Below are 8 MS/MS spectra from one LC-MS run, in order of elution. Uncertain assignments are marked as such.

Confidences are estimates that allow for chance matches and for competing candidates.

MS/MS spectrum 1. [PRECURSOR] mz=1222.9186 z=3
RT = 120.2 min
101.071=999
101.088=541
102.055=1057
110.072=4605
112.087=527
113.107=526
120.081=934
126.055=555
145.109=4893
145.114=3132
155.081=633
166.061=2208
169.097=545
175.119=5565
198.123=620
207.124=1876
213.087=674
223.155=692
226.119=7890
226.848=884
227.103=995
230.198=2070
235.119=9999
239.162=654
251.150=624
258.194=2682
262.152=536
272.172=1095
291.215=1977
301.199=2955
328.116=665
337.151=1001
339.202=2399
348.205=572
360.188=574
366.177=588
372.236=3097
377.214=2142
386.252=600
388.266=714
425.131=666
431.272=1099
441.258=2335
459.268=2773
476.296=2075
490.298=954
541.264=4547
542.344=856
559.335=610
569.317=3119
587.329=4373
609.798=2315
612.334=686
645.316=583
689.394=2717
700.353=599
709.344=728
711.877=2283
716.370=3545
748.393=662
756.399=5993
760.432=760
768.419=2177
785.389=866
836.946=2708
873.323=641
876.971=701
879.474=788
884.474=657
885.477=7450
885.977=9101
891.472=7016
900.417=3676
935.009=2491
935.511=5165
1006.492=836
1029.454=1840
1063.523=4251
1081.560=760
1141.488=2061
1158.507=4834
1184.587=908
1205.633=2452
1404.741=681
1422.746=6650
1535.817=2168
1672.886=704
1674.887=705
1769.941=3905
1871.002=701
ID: (+144.10)-LNSQES(+79.97)DEEPQISDVPHISK(+144.10)GDMAAQITTR as its M+2 isotope
Probability correct: 60%
Alternative assignments: (+144.10)-LNSQES(+79.97)DEEPQ(+0.98)ISDVPHISK(+144.10)GDMAAQITTR as its M+1 isotope 40%
Taxon: Mus musculus
Fragment matches for the leading candidate: 175.119 = y1; 377.214 = y3; 490.298 = y4; 689.394 = y6; 760.432 = y7; 891.472 = y8; 1006.492 = y9; 1063.523 = y10; 1422.746 = y12; 711.877 = y12^2; 1535.817 = y13; 768.419 = y13^2; 1672.886 = y14; 836.946 = y14^2; 1769.941 = y15; 885.477 = y15^2; 935.009 = y16^2; 258.194 = b1; 372.236 = b2; 459.268 = b3; 587.329 = b4; 716.370 = b5; 360.188 = y3-NH3; 1404.741 = y12-H2O; 876.971 = y15-NH3^2; 441.258 = b3-H2O; 569.317 = b4-H2O; 785.389 = b6-H3PO4; 900.417 = b7-H3PO4; 1029.454 = b8-H3PO4; 1158.507 = b9-H3PO4; 230.198 = a1; 431.272 = a3; 559.335 = a4; 198.123 = internal PQ-CO; 207.124 = internal PH-CO; 223.155 = internal HI-CO; 226.119 = internal PQ; 227.103 = internal EP; 235.119 = internal PH; 251.150 = internal HI; 339.202 = internal PQI; 348.205 = internal PHI; 541.264 = internal PQISD; 101.071 = immonium Q; 102.055 = immonium E; 110.072 = immonium H; 112.087 = immonium R-NH3; 145.109 = tag ion; 885.977 = y15^2 isotope; 935.511 = y16^2 isotope

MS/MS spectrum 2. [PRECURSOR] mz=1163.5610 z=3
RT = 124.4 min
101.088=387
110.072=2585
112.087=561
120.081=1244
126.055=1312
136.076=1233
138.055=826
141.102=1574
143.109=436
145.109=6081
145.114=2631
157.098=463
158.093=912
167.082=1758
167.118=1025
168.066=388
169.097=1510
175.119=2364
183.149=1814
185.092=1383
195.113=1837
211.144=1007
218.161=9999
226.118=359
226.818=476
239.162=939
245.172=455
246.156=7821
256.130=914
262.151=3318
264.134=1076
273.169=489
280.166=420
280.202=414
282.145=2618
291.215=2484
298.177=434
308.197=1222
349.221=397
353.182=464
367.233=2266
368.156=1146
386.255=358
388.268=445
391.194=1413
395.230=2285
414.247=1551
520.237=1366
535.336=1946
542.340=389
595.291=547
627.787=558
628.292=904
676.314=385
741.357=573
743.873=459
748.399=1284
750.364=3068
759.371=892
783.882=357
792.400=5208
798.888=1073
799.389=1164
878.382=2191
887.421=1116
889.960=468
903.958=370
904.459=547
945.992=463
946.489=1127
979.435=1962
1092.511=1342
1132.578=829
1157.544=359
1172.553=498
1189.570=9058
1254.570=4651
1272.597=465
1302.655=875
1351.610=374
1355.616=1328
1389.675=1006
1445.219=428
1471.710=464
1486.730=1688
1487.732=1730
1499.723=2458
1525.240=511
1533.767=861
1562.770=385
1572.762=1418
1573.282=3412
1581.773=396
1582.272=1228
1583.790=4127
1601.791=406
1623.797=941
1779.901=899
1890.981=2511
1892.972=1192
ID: (+144.10)-TPASSSETARPSNS(+79.97)PPLPPSLPLTGTAEEESR as its M+1 isotope
Probability correct: 80%
Alternative assignments: (+144.10)-TPASSSETARPS(+79.97)NSPPLPPSLPLTGTAEEESR as its M+1 isotope 5%; (+144.10)-TPASSS(+79.97)ETARPSNSPPLPPSLPLTGTAEEESR as its M+1 isotope 5%
Taxon: Mus musculus
Fragment matches for the leading candidate: 175.119 = y1; 262.151 = y2; 391.194 = y3; 520.237 = y4; 878.382 = y8; 979.435 = y9; 1092.511 = y10; 1189.570 = y11; 595.291 = y11^2; 1302.655 = y12; 1389.675 = y13; 1486.730 = y14; 743.873 = y14^2; 1583.790 = y15; 792.400 = y15^2; 1890.981 = y18; 945.992 = y18^2; 246.156 = b1; 414.247 = b3; 1132.578 = b10; 158.093 = y1-NH3; 1172.553 = y11-NH3; 783.882 = y15-NH3^2; 1445.219 = y28-H3PO4^2; 1572.762 = y31-H3PO4^2; 887.421 = b8-H2O; 1499.723 = b14-H3PO4; 750.364 = b14-H3PO4^2; 798.888 = b15-H3PO4^2; 903.958 = b17-H3PO4^2; 218.161 = a1; 386.255 = a3; 1157.544 = parent-NH3^3; 141.102 = internal PA-CO; 157.098 = internal PS-CO; 167.082 = internal PS-H2O; 167.118 = internal PP-CO; 169.097 = internal PA; 183.149 = internal PL-CO; 185.092 = internal PS; 195.113 = internal PP; 211.144 = internal PL; 256.130 = internal PAS; 264.134 = internal PPS-H2O; 280.166 = internal PSL-H2O; 282.145 = internal PPS; 298.177 = internal PSL; 308.197 = internal PPL; 395.230 = internal LPPS; 112.087 = immonium R-NH3; 145.109 = tag ion; 799.389 = b15-H3PO4^2 isotope; 904.459 = b17-H3PO4^2 isotope; 946.489 = y18^2 isotope; 1487.732 = y14 isotope

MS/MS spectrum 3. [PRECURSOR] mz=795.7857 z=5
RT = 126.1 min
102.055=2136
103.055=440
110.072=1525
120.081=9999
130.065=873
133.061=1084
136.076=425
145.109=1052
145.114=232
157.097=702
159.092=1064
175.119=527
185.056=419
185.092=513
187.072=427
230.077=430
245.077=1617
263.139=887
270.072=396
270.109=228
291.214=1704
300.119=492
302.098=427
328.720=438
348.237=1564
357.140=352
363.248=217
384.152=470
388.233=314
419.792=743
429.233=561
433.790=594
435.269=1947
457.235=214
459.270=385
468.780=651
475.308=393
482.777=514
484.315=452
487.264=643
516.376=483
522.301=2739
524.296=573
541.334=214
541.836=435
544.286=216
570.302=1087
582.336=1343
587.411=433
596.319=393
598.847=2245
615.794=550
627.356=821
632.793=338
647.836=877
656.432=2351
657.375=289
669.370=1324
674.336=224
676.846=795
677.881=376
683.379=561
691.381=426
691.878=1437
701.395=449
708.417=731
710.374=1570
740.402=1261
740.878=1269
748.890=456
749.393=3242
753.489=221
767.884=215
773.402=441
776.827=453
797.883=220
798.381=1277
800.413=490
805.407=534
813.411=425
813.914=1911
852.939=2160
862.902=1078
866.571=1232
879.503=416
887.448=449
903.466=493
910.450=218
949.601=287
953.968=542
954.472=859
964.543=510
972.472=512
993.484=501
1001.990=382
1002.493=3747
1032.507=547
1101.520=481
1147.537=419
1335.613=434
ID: (+144.10)-VK(+144.10)AS(+79.97)PITNDGEDEFVPSDGLDK(+144.10)DEYAFSSGK(+144.10) as its M+1 isotope
Probability correct: 99%
Alternative assignments: none close
Modifications: an iTRAQ 4-plex tag on the N-terminus, an iTRAQ 4-plex tag on K2, phosphorylation on S4, an iTRAQ 4-plex tag on K22 and an iTRAQ 4-plex tag on K31 | Monoisotopic mass: 3972.9005 Da | Explained intensity: 70% | Taxon: Mus musculus
Fragment matches: 291.214 = y1; 348.237 = y2; 435.269 = y3; 522.301 = y4; 669.370 = y5; 740.402 = y6; 903.466 = y7; 1032.507 = y8; 1147.537 = y9; 710.374 = y10^2; 767.884 = y11^2; 852.939 = y13^2; 910.450 = y14^2; 953.968 = y15^2; 1002.493 = y16^2; 516.376 = b2; 587.411 = b3; 964.543 = b6; 482.777 = b6^2; 647.836 = b9^2; 798.381 = b12^2; 862.902 = b13^2; 993.484 = y16-H2O^2; 656.432 = b4-H3PO4; 328.720 = b4-H3PO4^2; 753.489 = b5-H3PO4; 866.571 = b6-H3PO4; 433.790 = b6-H3PO4^2; 484.315 = b7-H3PO4^2; 524.296 = b7-H2O^2; 541.334 = b8-H3PO4^2; 598.847 = b9-H3PO4^2; 627.356 = b10-H3PO4^2; 691.878 = b11-H3PO4^2; 749.393 = b12-H3PO4^2; 813.914 = b13-H3PO4^2; 887.448 = b14-H3PO4^2; 157.097 = internal PS-CO; 185.092 = internal PS; 187.072 = internal GE; 230.077 = internal ND; 245.077 = internal ED; 300.119 = internal PSD; 302.098 = internal DGE; 357.140 = internal PSDG; 388.233 = internal DK(+144.10); 102.055 = immonium E; 120.081 = immonium F; 136.076 = immonium Y; 145.109 = tag ion; 541.836 = b8-H3PO4^2 isotope; 954.472 = y15^2 isotope

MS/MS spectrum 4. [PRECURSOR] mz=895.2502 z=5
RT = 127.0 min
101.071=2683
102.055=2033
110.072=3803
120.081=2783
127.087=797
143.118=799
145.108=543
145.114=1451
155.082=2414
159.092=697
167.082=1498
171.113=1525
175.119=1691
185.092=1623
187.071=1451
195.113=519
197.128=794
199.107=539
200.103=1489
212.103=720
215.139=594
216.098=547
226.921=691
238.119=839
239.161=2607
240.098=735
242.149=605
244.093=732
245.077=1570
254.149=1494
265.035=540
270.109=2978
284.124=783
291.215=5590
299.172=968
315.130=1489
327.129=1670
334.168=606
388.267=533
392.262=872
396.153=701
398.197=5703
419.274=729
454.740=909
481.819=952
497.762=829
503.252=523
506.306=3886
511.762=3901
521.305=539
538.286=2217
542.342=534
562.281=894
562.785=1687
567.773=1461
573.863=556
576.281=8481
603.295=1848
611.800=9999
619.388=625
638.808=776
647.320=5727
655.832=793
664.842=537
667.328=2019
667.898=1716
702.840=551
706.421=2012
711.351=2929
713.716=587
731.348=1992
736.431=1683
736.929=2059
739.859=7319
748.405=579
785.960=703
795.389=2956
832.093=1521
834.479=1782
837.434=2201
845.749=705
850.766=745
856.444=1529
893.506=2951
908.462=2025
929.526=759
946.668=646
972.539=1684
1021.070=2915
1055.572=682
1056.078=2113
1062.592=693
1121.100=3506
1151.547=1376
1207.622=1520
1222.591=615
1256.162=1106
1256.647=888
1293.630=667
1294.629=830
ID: (+144.10)-QQHEQLNEAAQGILTGPGDMS(+79.97)PSASQVHK(+144.10)DLQSISQK(+144.10) as its M+2 isotope
Probability correct: 90%
Alternative assignments: (+144.10)-QQHEQLNEAAQGILT(+79.97)GPGDMSPSASQVHK(+144.10)DLQSISQK(+144.10) as its M+2 isotope 5%
Modifications: an iTRAQ 4-plex tag on the N-terminus, phosphorylation on S21, an iTRAQ 4-plex tag on K29 and an iTRAQ 4-plex tag on K37 | Monoisotopic mass: 4469.2012 Da | Explained intensity: 75% | Taxon: Mus musculus
Fragment matches for the leading candidate: 291.215 = y1; 419.274 = y2; 506.306 = y3; 619.388 = y4; 706.421 = y5; 834.479 = y6; 1062.592 = y8; 667.898 = y9^2; 736.431 = y10^2; 785.960 = y11^2; 893.506 = y13^2; 972.539 = y15^2; 1021.070 = y16^2; 538.286 = b3; 667.328 = b4; 334.168 = b4^2; 795.389 = b5; 398.197 = b5^2; 908.462 = b6; 454.740 = b6^2; 511.762 = b7^2; 1151.547 = b8; 576.281 = b8^2; 1222.591 = b9; 611.800 = b9^2; 1293.630 = b10; 647.320 = b10^2; 711.351 = b11^2; 739.859 = b12^2; 1055.572 = y17-H3PO4^2; 1121.100 = y18-H3PO4^2; 503.252 = b7-NH3^2; 567.773 = b8-NH3^2; 638.808 = b10-NH3^2; 702.840 = b11-NH3^2; 731.348 = b12-NH3^2; 127.087 = internal GP-CO; 143.118 = internal GI-CO; 155.082 = internal GP; 167.082 = internal PS-H2O; 171.113 = internal GI; 185.092 = internal PS; 197.128 = internal LT-H2O; 200.103 = internal AQ; 212.103 = internal GPG; 215.139 = internal LT; 216.098 = internal SQ; 242.149 = internal QL; 244.093 = internal NE; 270.109 = internal PGD; 299.172 = internal QGI; 315.130 = internal NEA; 327.129 = internal GPGD; 101.071 = immonium Q; 102.055 = immonium E; 110.072 = immonium H; 145.108 = tag ion; 736.929 = y10^2 isotope; 1056.078 = y17-H3PO4^2 isotope; 1294.629 = b10 isotope

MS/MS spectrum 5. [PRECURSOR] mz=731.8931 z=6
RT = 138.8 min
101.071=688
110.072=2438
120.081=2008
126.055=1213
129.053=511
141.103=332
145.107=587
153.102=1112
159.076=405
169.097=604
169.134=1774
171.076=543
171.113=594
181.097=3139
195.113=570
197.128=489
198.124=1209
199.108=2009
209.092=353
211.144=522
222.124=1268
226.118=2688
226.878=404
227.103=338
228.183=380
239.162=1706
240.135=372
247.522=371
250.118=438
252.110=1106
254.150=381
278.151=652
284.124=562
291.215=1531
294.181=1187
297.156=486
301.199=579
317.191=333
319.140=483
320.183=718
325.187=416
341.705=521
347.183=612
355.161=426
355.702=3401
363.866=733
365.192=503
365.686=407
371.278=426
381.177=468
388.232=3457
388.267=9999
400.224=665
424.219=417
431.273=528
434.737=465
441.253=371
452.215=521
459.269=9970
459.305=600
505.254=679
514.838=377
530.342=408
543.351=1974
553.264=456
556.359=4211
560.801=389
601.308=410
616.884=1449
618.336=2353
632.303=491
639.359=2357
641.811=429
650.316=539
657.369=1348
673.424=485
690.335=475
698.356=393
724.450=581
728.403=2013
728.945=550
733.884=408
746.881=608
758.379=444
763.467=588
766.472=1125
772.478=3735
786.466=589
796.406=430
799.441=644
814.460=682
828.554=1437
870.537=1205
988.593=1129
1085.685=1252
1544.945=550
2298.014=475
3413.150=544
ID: (+144.10)-ATAAPTAAS(+79.97)STPPPEGATPQPGVHNLPVPTLFGTVK(+144.10)PAPK(+144.10) as its M+1 isotope
Probability correct: 40%
Alternative assignments: (+144.10)-ATAAPTAASST(+79.97)PPPEGATPQPGVHNLPVPTLFGTVK(+144.10)PAPK(+144.10) as its M+1 isotope 20%; (+144.10)-ATAAPTAAS(+79.97)STPPPEGATPQPGVHN(+0.98)LPVPTLFGTVK(+144.10)PAPK(+144.10) 10%; (+144.10)-ATAAPTAASSTPPPEGAT(+79.97)PQPGVHNLPVPTLFGTVK(+144.10)PAPK(+144.10) as its M+1 isotope 10%
Fragment matches for the leading candidate: 291.215 = y1; 388.267 = y2; 459.305 = y3; 556.359 = y4; 828.554 = y5; 514.838 = y7^2; 1085.685 = y8; 543.351 = y8^2; 616.884 = y9^2; 673.424 = y10^2; 772.478 = y12^2; 870.537 = y14^2; 786.466 = y20^3; 317.191 = b2; 388.232 = b3; 459.269 = b4; 657.369 = b6; 728.403 = b7; 799.441 = b8; 763.467 = y12-H2O^2; 441.253 = b4-H2O; 639.359 = b6-H2O; 431.273 = a4; 141.103 = internal AP-CO; 159.076 = internal GT; 169.097 = internal AP; 169.134 = internal PV-CO; 171.113 = internal PT-CO; 181.097 = internal PT-H2O; 195.113 = internal PP; 197.128 = internal PV; 198.124 = internal PQ-CO; 199.108 = internal PT; 209.092 = internal PE-H2O; 211.144 = internal LP; 226.118 = internal PQ; 227.103 = internal PE; 240.135 = internal AAP; 252.110 = internal HN; 254.150 = internal PGV; 284.124 = internal PEG; 294.181 = internal PVP; 325.187 = internal NLP; 355.161 = internal PEGA; 365.192 = internal HNL; 381.177 = internal PPEG; 424.219 = internal TPQP; 452.215 = internal PPEGA; 505.254 = internal PGVHN; 530.342 = internal GTVK(+144.10); 553.264 = internal PPEGAT; 618.336 = internal PGVHNL; 101.071 = immonium Q; 110.072 = immonium H; 120.081 = immonium F

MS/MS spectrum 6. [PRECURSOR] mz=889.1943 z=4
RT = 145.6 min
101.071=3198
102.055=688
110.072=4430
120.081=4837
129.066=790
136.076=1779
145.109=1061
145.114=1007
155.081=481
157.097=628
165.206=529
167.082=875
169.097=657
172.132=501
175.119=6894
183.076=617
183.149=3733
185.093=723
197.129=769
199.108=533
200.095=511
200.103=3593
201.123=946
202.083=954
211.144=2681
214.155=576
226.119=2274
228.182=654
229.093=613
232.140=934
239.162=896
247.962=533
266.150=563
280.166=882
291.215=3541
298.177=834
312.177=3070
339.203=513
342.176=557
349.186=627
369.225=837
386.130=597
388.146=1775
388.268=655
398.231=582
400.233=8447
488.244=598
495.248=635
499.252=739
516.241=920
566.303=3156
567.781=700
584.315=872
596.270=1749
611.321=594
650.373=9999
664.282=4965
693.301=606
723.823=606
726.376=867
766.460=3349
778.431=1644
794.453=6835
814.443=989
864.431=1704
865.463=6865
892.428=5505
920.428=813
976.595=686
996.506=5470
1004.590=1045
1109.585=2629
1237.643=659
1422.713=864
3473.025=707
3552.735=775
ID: (+144.10)-SVS(+79.97)PSPLPLSSNNIAQISN(+0.98)GQQLMSQPQLHR
Probability correct: 50%
Alternative assignments: (+144.10)-SVS(+79.97)PSPLPLSSN(+0.98)NIAQISNGQQLMSQPQLHR 15%; (+144.10)-SVS(+79.97)PSPLPLSSNN(+0.98)IAQISNGQQLMSQPQLHR 10%; (+144.10)-SVS(+79.97)PSPLPLSSNNIAQISNGQQLMSQPQLHR as its M+1 isotope 10%
Taxon: Mus musculus
Fragment matches for the leading candidate: 175.119 = y1; 312.177 = y2; 650.373 = y5; 778.431 = y6; 865.463 = y7; 996.506 = y8; 1109.585 = y9; 1237.643 = y10; 1422.713 = y12; 232.140 = b1; 892.428 = b7; 400.233 = b3-H3PO4; 584.315 = b5-H3PO4; 664.282 = b5-H2O; 794.453 = b7-H3PO4; 1004.590 = b9-H3PO4; 864.431 = a7; 157.097 = internal PS-CO; 167.082 = internal PS-H2O; 183.149 = internal PL-CO; 185.093 = internal PS; 200.103 = internal AQ; 201.123 = internal LS; 202.083 = internal SN; 211.144 = internal PL; 226.119 = internal QP; 229.093 = internal NN; 280.166 = internal SPL-H2O; 298.177 = internal SPL; 339.203 = internal PQL; 342.176 = internal NNI; 388.146 = internal SN(+0.98)GQ; 499.252 = internal PLSSN; 101.071 = immonium Q; 110.072 = immonium H; 145.109 = tag ion

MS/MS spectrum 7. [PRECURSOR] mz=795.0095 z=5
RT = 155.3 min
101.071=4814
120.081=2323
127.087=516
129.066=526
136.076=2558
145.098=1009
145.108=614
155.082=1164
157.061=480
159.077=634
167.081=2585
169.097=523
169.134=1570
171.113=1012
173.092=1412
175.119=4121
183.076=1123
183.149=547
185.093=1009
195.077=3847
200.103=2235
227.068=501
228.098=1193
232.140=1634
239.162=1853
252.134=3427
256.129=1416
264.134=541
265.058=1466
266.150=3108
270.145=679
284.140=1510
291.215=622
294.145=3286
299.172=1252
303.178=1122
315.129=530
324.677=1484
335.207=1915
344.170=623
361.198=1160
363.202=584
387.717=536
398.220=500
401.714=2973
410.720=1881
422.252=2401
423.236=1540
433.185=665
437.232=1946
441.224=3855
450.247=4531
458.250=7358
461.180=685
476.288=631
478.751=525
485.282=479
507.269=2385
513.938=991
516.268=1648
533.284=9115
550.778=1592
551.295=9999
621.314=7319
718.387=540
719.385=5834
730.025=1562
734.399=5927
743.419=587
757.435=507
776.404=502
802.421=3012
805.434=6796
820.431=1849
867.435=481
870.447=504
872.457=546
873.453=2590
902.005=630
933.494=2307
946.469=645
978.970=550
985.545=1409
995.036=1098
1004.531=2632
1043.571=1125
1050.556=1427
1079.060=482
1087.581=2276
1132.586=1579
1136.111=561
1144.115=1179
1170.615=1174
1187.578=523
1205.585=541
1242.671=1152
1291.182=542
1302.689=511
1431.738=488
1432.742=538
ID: (+144.10)-SAFTPATAT(+79.97)GSSPSPVLGQGEK(+144.10)VEGLQAQALYPWR as its M+1 isotope
Probability correct: 60%
Alternative assignments: (+144.10)-SAFTPATATGSS(+79.97)PSPVLGQGEK(+144.10)VEGLQAQALYPWR as its M+1 isotope 15%; (+144.10)-SAFTPATATGSSPS(+79.97)PVLGQGEK(+144.10)VEGLQAQALYPWR as its M+1 isotope 10%; (+144.10)-SAFTPAT(+79.97)ATGSSPSPVLGQGEK(+144.10)VEGLQAQALYPWR as its M+1 isotope 5%
Taxon: Mus musculus
Fragment matches for the leading candidate: 175.119 = y1; 361.198 = y2; 458.250 = y3; 621.314 = y4; 734.399 = y5; 805.434 = y6; 933.494 = y7; 1004.531 = y8; 1132.586 = y9; 1302.689 = y11; 1431.738 = y12; 902.005 = y14^2; 995.036 = y16^2; 1087.581 = y18^2; 1144.115 = y19^2; 232.140 = b1; 303.178 = b2; 450.247 = b3; 551.295 = b4; 719.385 = b6; 820.431 = b7; 344.170 = y2-NH3; 441.224 = y3-NH3; 1050.556 = y17-NH3^2; 1079.060 = y18-NH3^2; 533.284 = b4-H2O; 802.421 = b7-H2O; 873.453 = b8-H2O; 1205.585 = b12-H3PO4; 422.252 = a3; 145.098 = internal AT-CO; 155.082 = internal AT-H2O; 167.081 = internal SP-H2O; 169.097 = internal PA; 171.113 = internal LG; 173.092 = internal AT; 185.093 = internal SP; 200.103 = internal QA; 252.134 = internal TPA-H2O; 270.145 = internal TPA; 284.140 = internal PW; 299.172 = internal LGQ; 315.129 = internal QGE; 101.071 = immonium Q; 120.081 = immonium F; 136.076 = immonium Y; 145.108 = tag ion; 1432.742 = y12 isotope

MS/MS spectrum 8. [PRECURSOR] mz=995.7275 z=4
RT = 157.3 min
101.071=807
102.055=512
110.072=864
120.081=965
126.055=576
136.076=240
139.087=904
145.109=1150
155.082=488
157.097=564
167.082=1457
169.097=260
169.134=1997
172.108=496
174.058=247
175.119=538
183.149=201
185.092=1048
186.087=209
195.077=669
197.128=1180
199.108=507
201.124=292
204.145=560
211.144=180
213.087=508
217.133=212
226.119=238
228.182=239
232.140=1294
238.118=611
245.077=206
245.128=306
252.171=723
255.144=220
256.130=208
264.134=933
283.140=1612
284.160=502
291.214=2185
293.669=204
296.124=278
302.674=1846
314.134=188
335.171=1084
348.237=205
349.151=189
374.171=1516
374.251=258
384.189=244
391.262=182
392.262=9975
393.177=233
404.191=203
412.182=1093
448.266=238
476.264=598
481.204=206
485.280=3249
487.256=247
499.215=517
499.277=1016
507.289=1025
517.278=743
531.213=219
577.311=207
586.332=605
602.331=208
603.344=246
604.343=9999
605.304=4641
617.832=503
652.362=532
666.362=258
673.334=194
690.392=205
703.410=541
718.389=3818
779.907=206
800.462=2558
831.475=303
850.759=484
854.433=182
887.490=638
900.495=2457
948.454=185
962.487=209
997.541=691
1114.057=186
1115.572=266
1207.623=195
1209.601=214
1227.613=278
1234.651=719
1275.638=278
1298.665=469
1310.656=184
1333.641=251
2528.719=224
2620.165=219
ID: (+144.10)-SPFEIIS(+79.97)PPAS(+79.97)PPEMTGQRVPSAPGQESPVPDTK(+144.10) as its M+1 isotope
Probability correct: 45%
Alternative assignments: (+144.10)-SPFEIIS(+79.97)PPAS(+79.97)PPEMTGQ(+0.98)RVPSAPGQESPVPDTK(+144.10) 30%; (+144.10)-SPFEIIS(+79.97)PPASPPEMTGQRVPS(+79.97)APGQESPVPDTK(+144.10) as its M+1 isotope 5%
Fragment matches for the leading candidate: 291.214 = y1; 392.262 = y2; 507.289 = y3; 604.343 = y4; 302.674 = y4^2; 703.410 = y5; 800.462 = y6; 887.490 = y7; 1298.665 = y11; 232.140 = b1; 476.264 = b3; 605.304 = b4; 718.389 = b5; 831.475 = b6; 374.251 = y2-H2O; 586.332 = y4-H2O; 293.669 = y4-H2O^2; 900.495 = b7-H3PO4; 204.145 = a1; 448.266 = a3; 577.311 = a4; 690.392 = a5; 155.082 = internal PG; 157.097 = internal PS-CO; 167.082 = internal PS-H2O; 169.097 = internal PA; 169.134 = internal VP-CO; 185.092 = internal PS; 186.087 = internal GQ; 197.128 = internal VP; 213.087 = internal PD; 217.133 = internal PF-CO; 226.119 = internal APG; 238.118 = internal PSA-H2O; 245.128 = internal PF; 256.130 = internal PSA; 283.140 = internal PGQ; 284.160 = internal VPS; 296.124 = internal ESP-H2O; 314.134 = internal ESP; 374.171 = internal PFE; 412.182 = internal PGQE; 487.256 = internal PFEI; 499.215 = internal PGQES; 101.071 = immonium Q; 102.055 = immonium E; 120.081 = immonium F; 145.109 = tag ion

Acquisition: The sample originates from Mus musculus. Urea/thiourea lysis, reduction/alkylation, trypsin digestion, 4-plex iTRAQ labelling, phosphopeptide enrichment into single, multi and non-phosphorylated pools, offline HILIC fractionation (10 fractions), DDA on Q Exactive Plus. The sample: material: primary astrocytes; extract: singly phosphorylated peptides; fraction: 2. Digested with trypsin.